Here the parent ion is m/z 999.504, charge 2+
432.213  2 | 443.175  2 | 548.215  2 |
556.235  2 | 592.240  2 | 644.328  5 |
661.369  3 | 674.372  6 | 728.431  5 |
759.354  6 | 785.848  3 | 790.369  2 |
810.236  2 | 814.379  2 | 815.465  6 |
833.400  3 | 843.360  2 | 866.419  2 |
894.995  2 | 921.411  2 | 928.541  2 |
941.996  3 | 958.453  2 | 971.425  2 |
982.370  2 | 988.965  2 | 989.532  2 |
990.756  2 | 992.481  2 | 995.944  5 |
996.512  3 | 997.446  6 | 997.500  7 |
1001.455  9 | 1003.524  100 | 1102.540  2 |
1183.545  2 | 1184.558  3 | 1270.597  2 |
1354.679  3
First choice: DKSEAIDN[-17.0265]DVISPAVGSGIK, probability 40%
Measured neutral mass: 1996.993 Da
What each peak is: 815.47 y9; 759.35 b7; 644.33 b6; 728.43 y8; 1354.68 y14; 942.00 y19²⁺; 928.54 y10; 1270.60 b12; 1183.55 b11; 443.18 b4-NH3

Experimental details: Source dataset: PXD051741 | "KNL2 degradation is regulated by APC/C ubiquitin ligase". Sample organism: Arabidopsis thaliana. Sample details: extract: IgG bead affinity purification, in-gel tryptic digest. The sample was digested using trypsin. Run on maXis.